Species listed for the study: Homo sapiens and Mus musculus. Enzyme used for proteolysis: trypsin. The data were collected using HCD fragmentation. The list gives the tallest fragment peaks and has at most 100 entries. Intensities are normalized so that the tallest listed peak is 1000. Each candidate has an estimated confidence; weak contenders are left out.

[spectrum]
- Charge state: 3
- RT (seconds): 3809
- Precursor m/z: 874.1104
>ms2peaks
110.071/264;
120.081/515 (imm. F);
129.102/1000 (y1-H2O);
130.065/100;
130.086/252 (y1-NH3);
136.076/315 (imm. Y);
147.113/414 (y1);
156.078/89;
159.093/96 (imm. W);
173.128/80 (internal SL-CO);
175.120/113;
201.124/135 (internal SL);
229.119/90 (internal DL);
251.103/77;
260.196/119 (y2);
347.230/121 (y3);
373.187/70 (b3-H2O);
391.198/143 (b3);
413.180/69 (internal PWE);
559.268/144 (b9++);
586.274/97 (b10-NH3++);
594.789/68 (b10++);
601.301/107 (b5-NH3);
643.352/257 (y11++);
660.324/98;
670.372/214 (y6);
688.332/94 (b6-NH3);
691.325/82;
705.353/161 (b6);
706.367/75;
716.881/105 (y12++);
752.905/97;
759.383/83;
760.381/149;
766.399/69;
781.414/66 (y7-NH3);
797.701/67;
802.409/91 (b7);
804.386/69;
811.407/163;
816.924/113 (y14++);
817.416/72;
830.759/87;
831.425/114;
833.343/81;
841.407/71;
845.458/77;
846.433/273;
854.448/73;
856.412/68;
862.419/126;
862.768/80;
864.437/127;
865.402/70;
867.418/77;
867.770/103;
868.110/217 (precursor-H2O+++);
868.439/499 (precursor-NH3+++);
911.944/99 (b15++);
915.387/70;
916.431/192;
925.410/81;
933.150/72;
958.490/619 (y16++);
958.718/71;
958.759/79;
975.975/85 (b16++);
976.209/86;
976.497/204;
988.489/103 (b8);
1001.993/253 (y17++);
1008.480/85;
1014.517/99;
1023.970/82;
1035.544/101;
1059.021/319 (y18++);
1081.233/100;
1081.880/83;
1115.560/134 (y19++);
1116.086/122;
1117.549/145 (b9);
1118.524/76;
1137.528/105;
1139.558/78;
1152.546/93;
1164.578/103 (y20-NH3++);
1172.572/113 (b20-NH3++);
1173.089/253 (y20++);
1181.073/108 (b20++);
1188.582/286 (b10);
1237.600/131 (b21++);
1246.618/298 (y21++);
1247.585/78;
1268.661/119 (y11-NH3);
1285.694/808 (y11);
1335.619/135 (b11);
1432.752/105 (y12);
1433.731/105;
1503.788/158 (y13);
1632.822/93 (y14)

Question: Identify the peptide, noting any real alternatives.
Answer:
  KFDLNSPWEAFPAYRQPPESLK - 99%